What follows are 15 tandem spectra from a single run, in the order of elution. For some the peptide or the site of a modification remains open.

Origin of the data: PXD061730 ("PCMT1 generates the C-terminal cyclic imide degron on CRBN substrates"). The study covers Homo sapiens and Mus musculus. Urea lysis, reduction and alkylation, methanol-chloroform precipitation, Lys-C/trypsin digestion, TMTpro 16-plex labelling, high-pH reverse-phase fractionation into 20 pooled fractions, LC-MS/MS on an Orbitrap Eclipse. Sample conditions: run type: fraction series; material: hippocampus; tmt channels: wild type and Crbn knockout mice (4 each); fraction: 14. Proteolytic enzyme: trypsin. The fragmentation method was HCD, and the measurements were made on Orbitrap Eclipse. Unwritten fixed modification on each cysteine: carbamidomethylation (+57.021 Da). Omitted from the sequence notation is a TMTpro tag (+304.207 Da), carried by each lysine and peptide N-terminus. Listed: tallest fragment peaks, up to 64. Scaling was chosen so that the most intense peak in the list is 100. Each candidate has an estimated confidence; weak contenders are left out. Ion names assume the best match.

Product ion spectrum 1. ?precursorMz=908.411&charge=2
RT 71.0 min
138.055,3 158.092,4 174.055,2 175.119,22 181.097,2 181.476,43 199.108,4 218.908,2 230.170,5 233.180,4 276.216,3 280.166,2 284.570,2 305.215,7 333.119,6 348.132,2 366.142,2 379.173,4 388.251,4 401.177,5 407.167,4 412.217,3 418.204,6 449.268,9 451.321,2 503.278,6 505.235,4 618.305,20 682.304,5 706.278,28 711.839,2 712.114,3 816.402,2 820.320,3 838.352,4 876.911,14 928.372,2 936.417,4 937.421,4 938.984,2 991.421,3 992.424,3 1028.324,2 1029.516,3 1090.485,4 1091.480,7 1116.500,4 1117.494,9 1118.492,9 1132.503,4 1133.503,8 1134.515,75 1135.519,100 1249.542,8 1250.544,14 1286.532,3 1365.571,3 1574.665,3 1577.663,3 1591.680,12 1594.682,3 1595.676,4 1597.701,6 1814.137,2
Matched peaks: y1-NH3+ 158.092, y1+ 175.119, tag ion 305.215, y3-NH3+ 401.177, int. PTVN 412.217, y3+ 418.204, b2-CH4SO+ 503.278, y4+ 505.235, b3-CH4SO+ 618.305, b3+ 682.304, y5-NH3+ 706.278, b5-CH4SO+ 816.402, y6-NH3+ 820.320, y7+ 936.417, y7+ iso1 937.421, b7-CH4SO+ 1029.516, y9-H2O+ 1116.500, y9-NH3+ 1117.494, y9-NH3+ iso1 1118.492, y9+ 1134.515, y9+ iso1 1135.519, y10+ 1249.542
Likeliest peptide: M[Oxidation]DDPTVNW[Dioxidation]SNER - 90%
Mods: oxidation on M1 and dioxidation on W8 | Theoretical neutral mass: 1814.8066 Da | Intensity explained: 61% | Bond coverage: 6 of 11 | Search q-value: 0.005

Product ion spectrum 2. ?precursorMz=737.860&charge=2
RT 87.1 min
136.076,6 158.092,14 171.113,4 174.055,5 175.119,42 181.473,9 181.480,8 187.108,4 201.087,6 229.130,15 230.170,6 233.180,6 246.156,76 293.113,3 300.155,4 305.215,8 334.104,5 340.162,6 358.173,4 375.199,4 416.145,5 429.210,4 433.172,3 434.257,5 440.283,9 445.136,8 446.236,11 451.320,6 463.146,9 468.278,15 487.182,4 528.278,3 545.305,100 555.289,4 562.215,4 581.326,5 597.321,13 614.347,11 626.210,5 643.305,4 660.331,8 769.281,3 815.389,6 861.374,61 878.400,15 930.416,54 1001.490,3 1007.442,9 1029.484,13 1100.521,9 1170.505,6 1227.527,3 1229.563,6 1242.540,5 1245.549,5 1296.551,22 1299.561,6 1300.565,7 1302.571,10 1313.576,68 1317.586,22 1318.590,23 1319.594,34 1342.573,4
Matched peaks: imm. Y 136.076, y1-NH3+ 158.092, int. VA 171.113, y1+ 175.119, int. AE 201.087, y2-NH3+ 229.130, y2+ 246.156, int. VAE 300.155, tag ion 305.215, int. W[Dioxidation]D 334.104, y3-NH3+ 358.173, y3+ 375.199, y4-NH3+ 429.210, int. W[Dioxidation]DV 433.172, a1+ 440.283, int. EW[Dioxidation]D-H2O 445.136, y4+ 446.236, int. EW[Dioxidation]D 463.146, b1+ 468.278, y5-NH3+ 528.278, y5+ 545.305, int. EW[Dioxidation]DV 562.215, b2+ 597.321, y6-NH3+ 643.305, y6+ 660.331, b3+ 815.389, y7-NH3+ 861.374, y7+ 878.400, b4+ 930.416, a5+ 1001.490, y8+ 1007.442, b5+ 1029.484, b6+ 1100.521, b7+ 1229.563
Likeliest peptide: YEW[Dioxidation]DVAEAR - 90%
Mods: dioxidation on W3 | Theoretical neutral mass: 1473.7061 Da | Intensity explained: 64% | Bond coverage: 8 of 8 | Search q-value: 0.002

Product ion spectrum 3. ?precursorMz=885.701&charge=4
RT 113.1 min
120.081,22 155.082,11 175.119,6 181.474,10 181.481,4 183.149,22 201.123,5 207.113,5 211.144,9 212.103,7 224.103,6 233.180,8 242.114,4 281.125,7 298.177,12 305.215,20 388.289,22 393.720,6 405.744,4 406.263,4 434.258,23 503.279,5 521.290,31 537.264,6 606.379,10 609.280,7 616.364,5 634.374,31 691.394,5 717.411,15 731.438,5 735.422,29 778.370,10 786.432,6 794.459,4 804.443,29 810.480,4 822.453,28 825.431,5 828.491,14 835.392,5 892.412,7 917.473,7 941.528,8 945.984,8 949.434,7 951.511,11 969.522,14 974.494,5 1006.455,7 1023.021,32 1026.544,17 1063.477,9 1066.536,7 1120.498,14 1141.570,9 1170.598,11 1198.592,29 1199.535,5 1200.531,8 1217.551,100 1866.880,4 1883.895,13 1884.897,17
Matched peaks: imm. F 120.081, int. GP 155.082, y1+ 175.119, int. PL-CO 183.149, int. SL 201.123, int. PL 211.144, int. PGG 212.103, int. SPG-H2O 224.103, int. SPG 242.114, int. PLS 298.177, tag ion 305.215, a1+ 406.263, b1+ 434.258, b2-H2O+ 503.279, b2+ 521.290, y5+ 537.264, a3+ 606.379, y15++ 609.280, b3-H2O+ 616.364, b3+ 634.374, b4-H2O+ 717.411, b4+ 735.422, y8+ 778.370, a5+ 794.459, b5-H2O+ 804.443, b5+ 822.453, y16++ 825.431, int. PGGPSK 828.491, y9+ 835.392, y10+ 892.412, y18++ 917.473, a6+ 941.528, y19++ 945.984, y11+ 949.434, b6-H2O+ 951.511, b6+ 969.522, y20++ 974.494, y12+ 1006.455, y21++ 1023.021, b7+ 1026.544, y13+ 1063.477, y22++ 1066.536, y14+ 1120.498, b8+ 1141.570, a9+ 1170.598, b9+ 1198.592, y15-H2O+ 1199.535, y15-NH3+ 1200.531, y15+ 1217.551
Likeliest peptide: ESLTSFGN[Deamidated]GPLSPGGPSKPGGGGGGPGSSSTSR - 90%
Mods: deamidation on N8 | Theoretical neutral mass: 3538.7785 Da | Intensity explained: 85% | Bond coverage: 25 of 32

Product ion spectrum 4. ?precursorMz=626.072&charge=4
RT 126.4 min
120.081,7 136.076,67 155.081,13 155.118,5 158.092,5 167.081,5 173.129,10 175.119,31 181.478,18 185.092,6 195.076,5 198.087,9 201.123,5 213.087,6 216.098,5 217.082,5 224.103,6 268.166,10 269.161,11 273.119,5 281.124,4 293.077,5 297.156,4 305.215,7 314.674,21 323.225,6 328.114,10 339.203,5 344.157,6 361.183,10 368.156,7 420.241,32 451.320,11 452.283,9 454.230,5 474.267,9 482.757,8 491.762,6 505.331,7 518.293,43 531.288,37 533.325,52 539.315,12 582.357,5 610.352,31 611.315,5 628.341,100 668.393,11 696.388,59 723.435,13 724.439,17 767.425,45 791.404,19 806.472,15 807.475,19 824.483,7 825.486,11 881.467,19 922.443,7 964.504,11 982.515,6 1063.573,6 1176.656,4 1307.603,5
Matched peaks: imm. Y 136.076, int. PG 155.081, y1-NH3+ 158.092, int. TV-CO 173.129, y1+ 175.119, int. NT-H2O 198.087, int. TV 201.123, int. NT 216.098, int. PGI 268.166, y2-NH3+ 273.119, int. LS[Dehydrated]GG 297.156, tag ion 305.215, y6++ 314.674, int. VLS[Dehydrated]G 339.203, y3-NH3+ 344.157, y3+ 361.183, b1+ 420.241, int. PGIAD 454.230, y4+ 474.267, a2+ 505.331, y5+ 531.288, b2+ 533.325, y6-NH3+ 611.315, y6+ 628.341, a3+ 668.393, b3+ 696.388, b4+ 767.425, y7+ 791.404, b5+ 881.467, y8+ 922.443, b6-H2O+ 964.504, b6+ 982.515, b7-H2O+ 1063.573, b8-H2O+ 1176.656, y13+ 1307.603
Likeliest peptide: DLYANTVLS[Dehydrated]GGTTMYPGIADR - 25%; or DLYANTVLSGGT[Dehydrated]TMYPGIADR - 25%; or DLYANTVLSGGTT[Dehydrated]MYPGIADR - 25%; or DLYANT[Dehydrated]VLSGGTTMYPGIADR - 5%

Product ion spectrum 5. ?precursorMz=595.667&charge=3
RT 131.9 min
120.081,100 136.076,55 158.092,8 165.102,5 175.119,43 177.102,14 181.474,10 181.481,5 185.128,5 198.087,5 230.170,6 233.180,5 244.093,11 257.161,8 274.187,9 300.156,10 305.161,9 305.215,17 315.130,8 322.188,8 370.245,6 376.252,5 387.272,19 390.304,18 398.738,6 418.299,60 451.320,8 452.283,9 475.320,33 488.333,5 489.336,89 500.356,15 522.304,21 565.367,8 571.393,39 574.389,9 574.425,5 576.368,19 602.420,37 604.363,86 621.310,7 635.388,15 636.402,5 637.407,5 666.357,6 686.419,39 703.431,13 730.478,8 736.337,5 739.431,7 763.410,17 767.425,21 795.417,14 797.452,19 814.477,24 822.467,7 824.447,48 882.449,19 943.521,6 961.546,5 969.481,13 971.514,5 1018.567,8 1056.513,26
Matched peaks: imm. F 120.081, imm. Y 136.076, y1-NH3+ 158.092, y1+ 175.119, int. AI 185.128, int. QN[Deamidated] 244.093, y2-NH3+ 257.161, y2+ 274.187, int. N[Deamidated]AI 300.156, tag ion 305.215, int. QN[Deamidated]A 315.130, y3-NH3+ 370.245, y3+ 387.272, a1+ 390.304, b1+ 418.299, b2+ 475.320, y4+ 500.356, y5+ 571.393, a3+ 576.368, b3+ 604.363, y6+ 686.419, a4+ 739.431, b4+ 767.425, y7-NH3+ 797.452, y7+ 814.477, b5+ 824.447, a6+ 943.521, y8+ 961.546, b6+ 971.514, y9+ 1018.567
Likeliest peptide: LGEYGFQN[Deamidated]AILVR - 85%; or LGEYGFQN[Deamidated]ALIVR - 10%
Mods: deamidation on N8 | Theoretical neutral mass: 1783.9793 Da | Intensity explained: 64% | Bond coverage: 12 of 12 | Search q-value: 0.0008

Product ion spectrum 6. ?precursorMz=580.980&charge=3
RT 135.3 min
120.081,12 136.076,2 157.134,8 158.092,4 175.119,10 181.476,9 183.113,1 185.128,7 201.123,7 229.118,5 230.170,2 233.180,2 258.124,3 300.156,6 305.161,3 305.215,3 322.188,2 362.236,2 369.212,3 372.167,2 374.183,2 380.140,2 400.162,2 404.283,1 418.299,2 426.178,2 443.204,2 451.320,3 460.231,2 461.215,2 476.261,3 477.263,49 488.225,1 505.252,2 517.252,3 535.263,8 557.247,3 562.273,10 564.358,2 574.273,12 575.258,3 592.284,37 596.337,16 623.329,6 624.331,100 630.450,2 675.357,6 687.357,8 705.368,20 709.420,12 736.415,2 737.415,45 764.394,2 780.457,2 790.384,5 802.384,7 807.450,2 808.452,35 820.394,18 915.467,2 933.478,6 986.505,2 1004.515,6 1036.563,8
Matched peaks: imm. F 120.081, int. IA-CO 157.134, y1-NH3+ 158.092, y1+ 175.119, int. IA 185.128, int. LD-CO 201.123, int. LD 229.118, int. ALD 300.156, y2-NH3+ 305.161, tag ion 305.215, y2+ 322.188, b1+ 362.236, y3-NH3+ 374.183, y4-H2O+ 460.231, y4-NH3+ 461.215, b2+ 477.263, y5-H2O+ 517.252, y5+ 535.263, y6-H2O+ 574.273, y6-NH3+ 575.258, y6+ 592.284, a3+ 596.337, b3+ 624.331, y7-H2O+ 687.357, y7+ 705.368, a4+ 709.420, b4+ 737.415, a5+ 780.457, y8-H2O+ 802.384, b5+ 808.452, y8+ 820.394, y9-H2O+ 915.467, y9+ 933.478, y10-H2O+ 986.505, y10+ 1004.515, b7+ 1036.563
Likeliest peptide: GDFIALDLGGSS[Dehydrated]FR - 80%; or GDFIALDLGGS[Dehydrated]SFR - 10%

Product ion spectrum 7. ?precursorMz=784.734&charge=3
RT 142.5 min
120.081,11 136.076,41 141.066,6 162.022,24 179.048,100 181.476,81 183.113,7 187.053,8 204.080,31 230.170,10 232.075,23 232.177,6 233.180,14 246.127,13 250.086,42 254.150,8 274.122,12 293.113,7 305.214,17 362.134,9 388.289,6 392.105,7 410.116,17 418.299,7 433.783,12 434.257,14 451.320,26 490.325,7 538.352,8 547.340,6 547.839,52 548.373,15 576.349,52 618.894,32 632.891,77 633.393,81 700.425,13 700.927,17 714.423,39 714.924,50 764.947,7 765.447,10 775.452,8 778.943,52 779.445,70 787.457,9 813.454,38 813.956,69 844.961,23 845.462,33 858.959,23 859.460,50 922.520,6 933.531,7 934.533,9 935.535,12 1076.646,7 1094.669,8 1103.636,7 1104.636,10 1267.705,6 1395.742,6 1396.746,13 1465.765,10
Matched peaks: imm. Y 136.076, y1+ 179.048, y2-H2O+ 232.075, y2+ 250.086, tag ion 305.214, y3-H2O+ 392.105, y3+ 410.116, b2++ 433.783, b1+ 434.257, b3++ 490.325, b4++ 547.839, b5++ 576.349, b6++ 632.891, b6++ iso1 633.393, b7++ 714.423, b7++ iso1 714.924, b8++ 778.943, b8++ iso1 779.445, b9++ 858.959, b4+ 1094.669
Likeliest peptide: EKLDGLYECILCAC - 99%
Mods: only the fixed ones | Theoretical neutral mass: 2351.1821 Da | Intensity explained: 52% | Bond coverage: 12 of 13 | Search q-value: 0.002

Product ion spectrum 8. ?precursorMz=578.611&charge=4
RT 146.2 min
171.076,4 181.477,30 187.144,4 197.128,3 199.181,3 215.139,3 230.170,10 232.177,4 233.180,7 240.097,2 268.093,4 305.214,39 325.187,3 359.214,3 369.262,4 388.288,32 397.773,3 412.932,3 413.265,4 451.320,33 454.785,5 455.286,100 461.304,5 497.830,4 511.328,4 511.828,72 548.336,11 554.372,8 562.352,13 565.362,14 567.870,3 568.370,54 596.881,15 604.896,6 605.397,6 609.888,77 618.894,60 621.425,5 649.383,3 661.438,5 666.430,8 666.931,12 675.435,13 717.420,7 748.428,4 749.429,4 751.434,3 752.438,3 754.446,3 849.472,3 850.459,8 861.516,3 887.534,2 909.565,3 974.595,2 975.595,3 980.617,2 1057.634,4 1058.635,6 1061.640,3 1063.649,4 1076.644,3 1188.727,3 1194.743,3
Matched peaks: int. S[Dehydrated]T 171.076, int. LT-CO 187.144, int. LT-H2O 197.128, int. LT 215.139, tag ion 305.214, y4-H2O++ 359.214, b1++ 369.262, b2++ 397.773, y1+ 451.320, b3++ 455.286, b4++ 511.828, y2-NH3+ 548.336, y2+ 565.362, b5++ 568.370, b6-H2O++ 609.888, b6++ 618.894, y3-NH3+ 649.383, b7-H2O++ 666.430, b7-H2O++ iso1 666.931, b7++ 675.435, y4-H2O+ 717.420, y5+ 849.472, b3+ 909.565, y7-H2O+ 1057.634, y7-H2O+ iso1 1058.635
Likeliest peptide: KGDILTLLNS[Dehydrated]TNK - 65%; or KGDILT[Dehydrated]LLNSTNK - 15%; or KGDILTLLNST[Dehydrated]NK - 5%

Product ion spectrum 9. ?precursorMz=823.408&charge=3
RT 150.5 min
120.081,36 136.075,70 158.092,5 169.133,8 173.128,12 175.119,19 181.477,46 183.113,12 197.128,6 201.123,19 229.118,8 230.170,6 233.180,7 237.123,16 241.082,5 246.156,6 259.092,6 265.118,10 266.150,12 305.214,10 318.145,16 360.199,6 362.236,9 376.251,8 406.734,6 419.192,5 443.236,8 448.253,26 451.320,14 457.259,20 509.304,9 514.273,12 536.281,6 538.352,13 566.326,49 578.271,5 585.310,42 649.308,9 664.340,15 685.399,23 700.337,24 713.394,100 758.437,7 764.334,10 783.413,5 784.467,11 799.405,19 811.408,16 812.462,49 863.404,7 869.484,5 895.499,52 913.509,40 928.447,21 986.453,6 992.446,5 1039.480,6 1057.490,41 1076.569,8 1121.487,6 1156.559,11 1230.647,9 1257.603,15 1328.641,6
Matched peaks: imm. F 120.081, imm. Y 136.075, y1-NH3+ 158.092, int. VT-CO 173.128, y1+ 175.119, int. VT-H2O 183.113, int. VT 201.123, int. VE 229.118, int. TY-CO 237.123, int. EE-H2O 241.082, y2+ 246.156, int. EE 259.092, int. TY 265.118, tag ion 305.214, y3+ 360.199, b1+ 362.236, y4-CH4SO+ 443.236, b2+ 509.304, y5-CH4SO+ 514.273, b3+ 566.326, y5+ 578.271, y6-CH4SO+ 585.310, y6+ 649.308, a4+ 685.399, y7-CH4SO+ 700.337, b4+ 713.394, y7+ 764.334, a5+ 784.467, y8-CH4SO+ 799.405, b5+ 812.462, y8+ 863.404, b6-H2O+ 895.499, b6+ 913.509, y9-CH4SO+ 928.447, y9+ 992.446, y10-CH4SO+ 1057.490, b7+ 1076.569, y10+ 1121.487, y11-CH4SO+ 1156.559, b9-H2O+ 1230.647, y12-CH4SO+ 1257.603, y13-CH4SO+ 1328.641
Likeliest peptide: GFGFVTYATVEEVDAAM[Oxidation]NAR - 99%
Mods: oxidation on M17 | Theoretical neutral mass: 2467.2014 Da | Intensity explained: 77% | Bond coverage: 16 of 19 | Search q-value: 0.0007

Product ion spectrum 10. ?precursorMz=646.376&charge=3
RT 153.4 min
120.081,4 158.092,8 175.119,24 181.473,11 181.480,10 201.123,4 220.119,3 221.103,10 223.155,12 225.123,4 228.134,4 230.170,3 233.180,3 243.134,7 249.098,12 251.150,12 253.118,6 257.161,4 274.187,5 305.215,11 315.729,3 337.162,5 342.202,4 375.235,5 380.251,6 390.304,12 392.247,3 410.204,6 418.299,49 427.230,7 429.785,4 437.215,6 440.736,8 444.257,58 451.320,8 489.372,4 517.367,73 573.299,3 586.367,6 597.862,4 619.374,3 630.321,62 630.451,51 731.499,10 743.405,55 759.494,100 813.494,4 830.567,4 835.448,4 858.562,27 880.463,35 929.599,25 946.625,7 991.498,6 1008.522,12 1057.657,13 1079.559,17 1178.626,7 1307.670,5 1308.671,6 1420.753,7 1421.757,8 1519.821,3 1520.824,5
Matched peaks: y1-NH3+ 158.092, y1+ 175.119, int. TV 201.123, int. HL-CO 223.155, int. LE-H2O 225.123, int. LE 243.134, int. HL 251.150, y2-NH3+ 257.161, y2+ 274.187, tag ion 305.215, int. AQH 337.162, int. VLE 342.202, y3+ 375.235, a1+ 390.304, b1+ 418.299, y4-NH3+ 427.230, int. HLGE 437.215, y8++ 440.736, y4+ 444.257, a2+ 489.372, b2+ 517.367, y5+ 573.299, b8++ 597.862, y6+ 630.321, b3+ 630.451, a4+ 731.499, y7+ 743.405, b4+ 759.494, a5+ 830.567, b5+ 858.562, y8+ 880.463, b6+ 929.599, y9-NH3+ 991.498, y9+ 1008.522, b7+ 1057.657, y10+ 1079.559, y11+ 1178.626, y12+ 1307.670, y12+ iso1 1308.671, y13+ 1420.753, y13+ iso1 1421.757, y14+ 1519.821, y14+ iso1 1520.824
Likeliest peptide: LVLEVAQHLGES[Dehydrated]TVR - 85%; or LVLEVAQHLGEST[Dehydrated]VR - 5%
Mods: dehydration on S12 | Theoretical neutral mass: 1936.1067 Da | Intensity explained: 87% | Bond coverage: 14 of 14 | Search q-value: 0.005

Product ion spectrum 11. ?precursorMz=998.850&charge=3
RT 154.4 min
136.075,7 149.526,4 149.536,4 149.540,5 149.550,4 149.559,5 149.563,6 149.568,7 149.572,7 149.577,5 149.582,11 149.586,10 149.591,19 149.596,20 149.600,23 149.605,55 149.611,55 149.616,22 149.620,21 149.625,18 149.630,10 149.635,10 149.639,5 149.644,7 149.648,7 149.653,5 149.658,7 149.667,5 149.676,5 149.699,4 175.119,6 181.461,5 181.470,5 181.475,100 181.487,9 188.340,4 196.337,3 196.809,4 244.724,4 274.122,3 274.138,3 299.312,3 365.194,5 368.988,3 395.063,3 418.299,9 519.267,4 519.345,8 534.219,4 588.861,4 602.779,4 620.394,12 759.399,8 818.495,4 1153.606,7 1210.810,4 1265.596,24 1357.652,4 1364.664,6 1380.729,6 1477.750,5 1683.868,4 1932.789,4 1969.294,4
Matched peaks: imm. Y 136.075, y1+ 175.119, b1+ 418.299, b2+ 519.345, b3+ 620.394, b11++ 759.399, b5+ 818.495, b8+ 1153.606, y12+ 1265.596, y13+ 1364.664, b10+ 1380.729, y14+ 1477.750
Likeliest peptide: LTTPTYGDLNHLVSATMSGVT[Dehydrated]TCLR - 5%; or LTTPTYGDLNHLVSATMSGVTT[Dehydrated]CLR - 5%; or LTTPTYGDLNHLVSATMS[Dehydrated]GVTTCLR - 5%; or LTTPTYGDLNHLVSAT[Dehydrated]MSGVTTCLR - 5%

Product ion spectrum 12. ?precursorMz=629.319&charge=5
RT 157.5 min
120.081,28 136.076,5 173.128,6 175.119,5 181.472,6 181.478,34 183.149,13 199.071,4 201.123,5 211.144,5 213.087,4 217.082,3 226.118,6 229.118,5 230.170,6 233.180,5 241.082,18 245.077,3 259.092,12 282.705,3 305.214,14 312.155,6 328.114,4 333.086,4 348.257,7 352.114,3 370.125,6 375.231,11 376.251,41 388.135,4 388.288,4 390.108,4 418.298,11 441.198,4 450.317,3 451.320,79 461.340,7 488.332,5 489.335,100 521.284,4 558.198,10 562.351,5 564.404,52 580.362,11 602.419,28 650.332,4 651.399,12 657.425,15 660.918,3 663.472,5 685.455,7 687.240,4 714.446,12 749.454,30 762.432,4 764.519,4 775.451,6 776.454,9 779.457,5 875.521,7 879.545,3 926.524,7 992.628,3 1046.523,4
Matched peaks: int. SI-CO 173.128, int. IP-CO 183.149, int. ES-H2O 199.071, int. SI 201.123, int. IP 211.144, int. ES 217.082, int. PAG 226.118, int. LD 229.118, int. EE-H2O 241.082, int. DE 245.077, int. EE 259.092, y2++ 282.705, tag ion 305.214, int. CGD 333.086, a1+ 348.257, int. EEE-H2O 370.125, b1+ 376.251, int. EEE 388.135, int. GCGD 390.108, y1+ 451.320, a2+ 461.340, b2+ 489.335, int. PAGCGD 558.198, y2+ 564.404, b4+ 657.425, y3+ 663.472, b5+ 714.446, y4+ 764.519, y5+ 879.545, y6+ 992.628, b8+ 1046.523
Likeliest peptide: AIPAGCGDEEEEEEESILDTVLK via the M+1 peak - 99%
Mods: only the fixed ones | Theoretical neutral mass: 3140.5568 Da | Intensity explained: 61% | Bond coverage: 11 of 22 | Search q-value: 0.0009

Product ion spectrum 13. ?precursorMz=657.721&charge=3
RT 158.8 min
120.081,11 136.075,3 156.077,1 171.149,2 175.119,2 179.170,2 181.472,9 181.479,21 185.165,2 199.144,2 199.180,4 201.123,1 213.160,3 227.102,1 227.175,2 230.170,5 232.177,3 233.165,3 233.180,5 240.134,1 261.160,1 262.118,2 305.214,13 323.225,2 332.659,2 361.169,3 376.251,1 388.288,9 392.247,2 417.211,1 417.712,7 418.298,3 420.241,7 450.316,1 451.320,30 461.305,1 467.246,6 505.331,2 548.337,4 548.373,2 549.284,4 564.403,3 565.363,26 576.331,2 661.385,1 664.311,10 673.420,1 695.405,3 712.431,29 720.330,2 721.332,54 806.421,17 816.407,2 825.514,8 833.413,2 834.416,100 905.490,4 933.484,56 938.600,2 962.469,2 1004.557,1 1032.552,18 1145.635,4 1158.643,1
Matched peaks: imm. F 120.081, int. VV-CO 171.149, int. LV-CO 185.165, int. VV 199.144, int. LI-CO 199.180, int. LV 213.160, int. LI 227.175, int. IF-CO 233.165, int. IF 261.160, int. FN 262.118, tag ion 305.214, a1+ 392.247, b1+ 420.241, y1+ 451.320, y2-NH3+ 548.337, b2+ 549.284, y2+ 565.363, b3+ 664.311, y3-NH3+ 695.405, y3+ 712.431, b4+ 721.332, a5+ 806.421, b5-H2O+ 816.407, y4+ 825.514, b5+ 834.416, a6+ 905.490, b6+ 933.484, y5+ 938.600, a7+ 1004.557, b7+ 1032.552, b8+ 1145.635
Likeliest peptide: DEDGLVVLIFNK via the M+1 peak - 99%
Mods: only the fixed ones | Theoretical neutral mass: 1969.1381 Da | Intensity explained: 80% | Bond coverage: 11 of 11 | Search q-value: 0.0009

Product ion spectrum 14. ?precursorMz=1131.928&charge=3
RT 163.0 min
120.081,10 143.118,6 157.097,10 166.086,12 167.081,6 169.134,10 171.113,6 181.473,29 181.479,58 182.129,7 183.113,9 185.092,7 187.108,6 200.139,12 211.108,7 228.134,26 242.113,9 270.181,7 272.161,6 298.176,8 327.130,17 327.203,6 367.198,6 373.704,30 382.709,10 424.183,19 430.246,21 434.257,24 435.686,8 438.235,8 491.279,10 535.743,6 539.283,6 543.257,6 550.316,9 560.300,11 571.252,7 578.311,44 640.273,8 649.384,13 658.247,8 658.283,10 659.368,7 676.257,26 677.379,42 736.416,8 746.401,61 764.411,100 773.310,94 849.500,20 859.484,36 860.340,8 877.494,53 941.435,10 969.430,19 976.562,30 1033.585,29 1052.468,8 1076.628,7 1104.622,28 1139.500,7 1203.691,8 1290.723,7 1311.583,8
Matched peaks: imm. F 120.081, int. AV-CO 143.118, int. VG 157.097, y1+ 166.086, int. SP-H2O 167.081, int. AV 171.113, int. SP 185.092, int. SV 187.108, int. VQ-CO 200.139, int. VQ 228.134, int. IVG 270.181, int. TLG 272.161, int. PVT 298.176, int. PGGD 327.130, int. VQV 327.203, int. PPGGD 424.183, b1+ 434.257, b2+ 491.279, a3+ 550.316, b3-H2O+ 560.300, int. PPGGDF 571.252, b3+ 578.311, a4+ 649.384, b4-H2O+ 659.368, b4+ 677.379, a5+ 736.416, b5-H2O+ 746.401, b5+ 764.411, a6+ 849.500, b6-H2O+ 859.484, b6+ 877.494, b7+ 976.562, b8+ 1033.585, a9+ 1076.628, b9+ 1104.622, b10+ 1203.691, b11+ 1290.723
Likeliest peptide: EGSVSIVGAVSPPGGDFSDPVTSATLGIVQVF - 90%
Mods: only the fixed ones | Theoretical neutral mass: 3392.7676 Da | Intensity explained: 62% | Bond coverage: 12 of 31 | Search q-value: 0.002

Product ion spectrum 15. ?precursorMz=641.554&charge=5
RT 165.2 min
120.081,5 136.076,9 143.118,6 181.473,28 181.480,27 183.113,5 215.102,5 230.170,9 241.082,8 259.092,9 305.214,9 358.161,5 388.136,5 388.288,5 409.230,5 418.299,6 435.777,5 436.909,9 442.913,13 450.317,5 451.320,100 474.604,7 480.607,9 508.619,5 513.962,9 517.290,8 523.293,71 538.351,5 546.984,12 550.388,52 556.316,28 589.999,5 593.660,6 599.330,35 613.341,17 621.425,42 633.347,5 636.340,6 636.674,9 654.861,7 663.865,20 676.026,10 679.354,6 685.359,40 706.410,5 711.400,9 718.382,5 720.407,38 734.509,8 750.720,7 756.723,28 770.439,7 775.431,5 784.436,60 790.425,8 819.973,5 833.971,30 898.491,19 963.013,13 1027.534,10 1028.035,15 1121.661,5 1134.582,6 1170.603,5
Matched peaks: int. VD 215.102, int. EE-H2O 241.082, int. EE 259.092, tag ion 305.214, int. VEE 358.161, int. EEE 388.136, b7+++ 409.230, b5++ 435.777, b8+++ 442.913, y1+ 451.320, b9+++ 480.607, b10+++ 523.293, y2+ 550.388, b11+++ 556.316, b12+++ 599.330, b7++ 613.341, y3+ 621.425, b8-H2O++ 654.861, b8++ 663.865, b14+++ 685.359, b9-H2O++ 711.400, b15+++ 718.382, b9++ 720.407, y4+ 734.509, b16+++ 756.723, b10-H2O++ 775.431, b10++ 784.436, b11++ 833.971, b12++ 898.491, b13++ 963.013, b14++ 1027.534, b14++ iso1 1028.035, b16++ 1134.582
Likeliest peptide: RPIAQW[Dioxidation]HTLQVEEEVDAMLAVK - 85%
Mods: dioxidation on W6 | Theoretical neutral mass: 3202.7306 Da | Intensity explained: 75% | Bond coverage: 15 of 21 | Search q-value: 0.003